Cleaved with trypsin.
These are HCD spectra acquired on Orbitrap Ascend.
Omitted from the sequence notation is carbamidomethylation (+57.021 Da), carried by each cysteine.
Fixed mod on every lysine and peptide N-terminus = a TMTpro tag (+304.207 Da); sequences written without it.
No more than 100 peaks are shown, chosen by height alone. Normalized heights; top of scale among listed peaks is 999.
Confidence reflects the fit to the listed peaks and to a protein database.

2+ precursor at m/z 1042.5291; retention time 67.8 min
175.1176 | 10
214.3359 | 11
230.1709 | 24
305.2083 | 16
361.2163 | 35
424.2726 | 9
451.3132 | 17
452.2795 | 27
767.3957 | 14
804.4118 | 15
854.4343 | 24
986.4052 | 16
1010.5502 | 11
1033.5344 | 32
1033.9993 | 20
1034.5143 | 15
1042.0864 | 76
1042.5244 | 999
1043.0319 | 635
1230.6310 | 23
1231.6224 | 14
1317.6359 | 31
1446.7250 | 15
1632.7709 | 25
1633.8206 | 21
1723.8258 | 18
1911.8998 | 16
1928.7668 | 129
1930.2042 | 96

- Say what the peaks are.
  175.1176 is y1 +R, 361.2163 is y3 +SV, 804.4118 is y7, 1230.6310 is y11, 1317.6359 is y12 +S, 1446.7250 is y13 +E, 1632.7709 is y14 +W, 452.2795 is b1 +F, 767.3957 is b3 +WE, 854.4343 is b4 +S, 1723.8258 is b12, 1033.5344 is precursor-H2O^2, 1033.9993 is precursor-NH3^2, 1042.5244 is precursor^2, 1043.0319 is precursor^2 M+1

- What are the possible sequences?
  FWESPETVSQLDSVR
Confidence: 99%
Other contenders: none close

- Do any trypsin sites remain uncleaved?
  Zero.

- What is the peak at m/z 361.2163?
  The m/z 361.2163 peak is y3, meaning the last 3 residues (SVR), charge 1+.

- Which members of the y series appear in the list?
  y1, y3, y7, y11, y12, y13 and y14.

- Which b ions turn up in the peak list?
  b1, b3, b4 and b12.